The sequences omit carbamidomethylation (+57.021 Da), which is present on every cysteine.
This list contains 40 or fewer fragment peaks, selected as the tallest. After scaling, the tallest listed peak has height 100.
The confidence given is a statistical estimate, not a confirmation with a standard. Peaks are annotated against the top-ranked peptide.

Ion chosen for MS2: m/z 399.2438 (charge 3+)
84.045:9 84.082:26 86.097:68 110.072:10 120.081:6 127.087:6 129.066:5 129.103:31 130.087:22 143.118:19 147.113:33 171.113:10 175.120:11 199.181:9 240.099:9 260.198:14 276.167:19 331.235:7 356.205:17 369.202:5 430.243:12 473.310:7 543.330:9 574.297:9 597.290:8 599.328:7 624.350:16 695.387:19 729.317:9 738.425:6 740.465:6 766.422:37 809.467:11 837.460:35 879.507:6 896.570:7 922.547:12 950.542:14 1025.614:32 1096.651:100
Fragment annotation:
147.113 → y1 +K
260.198 → y2 +L
331.235 → y3 +A
473.310 → y5 +AA
740.465 → y8 +PAV
896.570 → y9 +R
1025.614 → y10 +E
1096.651 → y11 +A
171.113 → b2 +VA
624.350 → b6
129.103 → y1-H2O
130.087 → y1-NH3
143.118 → a2
84.045 → imm E-H2O
84.082 → imm K-NH3
86.097 → imm L/I
Best match: VAERPAVAAALK (very strong)
Chemical formula: C53H94N16O15
Mass error: +0.9 ppm
Matched intensity: 58%
Bonds covered: 9 of 11
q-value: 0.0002

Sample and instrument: The sample originates from Enterobacter cloacae. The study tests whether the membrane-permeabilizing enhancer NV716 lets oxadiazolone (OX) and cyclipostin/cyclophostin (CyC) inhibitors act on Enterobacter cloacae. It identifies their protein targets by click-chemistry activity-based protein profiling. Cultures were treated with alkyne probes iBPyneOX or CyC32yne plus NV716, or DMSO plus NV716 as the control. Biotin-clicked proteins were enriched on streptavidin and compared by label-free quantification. Sample details: strain: ATCC 23355; material: cell lysate; extract: streptavidin enrichment of click-labelled proteins. The digestion used trypsin. The data come from Q Exactive Plus. Processing: isotope clusters collapsed and converted to charge 1; other peaks left as measured.